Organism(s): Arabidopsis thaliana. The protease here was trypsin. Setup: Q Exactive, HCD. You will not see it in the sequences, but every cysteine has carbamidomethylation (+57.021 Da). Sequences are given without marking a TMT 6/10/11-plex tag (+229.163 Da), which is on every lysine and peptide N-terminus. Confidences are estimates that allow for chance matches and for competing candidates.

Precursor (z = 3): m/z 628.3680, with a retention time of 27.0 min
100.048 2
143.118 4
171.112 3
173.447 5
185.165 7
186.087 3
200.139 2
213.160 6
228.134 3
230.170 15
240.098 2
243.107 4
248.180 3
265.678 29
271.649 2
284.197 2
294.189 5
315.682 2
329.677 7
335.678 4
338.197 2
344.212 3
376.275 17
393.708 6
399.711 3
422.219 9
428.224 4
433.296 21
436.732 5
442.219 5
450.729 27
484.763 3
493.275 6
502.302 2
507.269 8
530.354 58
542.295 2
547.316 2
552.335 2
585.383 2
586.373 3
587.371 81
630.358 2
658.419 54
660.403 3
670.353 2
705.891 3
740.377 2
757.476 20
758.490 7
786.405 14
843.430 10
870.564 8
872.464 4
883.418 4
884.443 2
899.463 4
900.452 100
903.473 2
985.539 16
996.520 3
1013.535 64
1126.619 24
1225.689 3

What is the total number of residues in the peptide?
It contains 15 residues.

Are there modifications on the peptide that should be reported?
No reportable modification.

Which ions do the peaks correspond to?
376.28: y1 +K
433.30: y2 +G
530.35: y3 +P
265.68: y3++
587.37: y4 +G
294.19: y4++
757.48: y6 +VA
870.56: y7 +L
344.21: b2 +GG
786.41: b5 +WQQ
843.43: b6 +G
900.45: b7 +G
1013.54: b8 +I
1126.62: b9 +L
1225.69: b10 +V
883.42: b7-NH3
502.30: a3
985.54: a8
143.12: int. GI-CO
171.11: int. GI
185.17: int. LV-CO
186.09: int. QG
213.16: int. LV
228.13: int. GGI
243.11: int. QGG
284.20: int. GIL
230.17: cleaved tag

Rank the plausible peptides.
GGWQQGGILVAGPGK
Assignment confidence: very high, 99%

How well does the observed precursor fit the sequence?
The m/z should be 628.3683 in theory, so the error is -0.5 ppm.

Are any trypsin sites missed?
None present.

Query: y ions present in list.
y1, y2, y3, y4, y6 and y7.

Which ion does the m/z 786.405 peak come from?
The peak at m/z 786.405 is assigned to b5, which represents the first 5 residues (GGWQQ), charge 1+.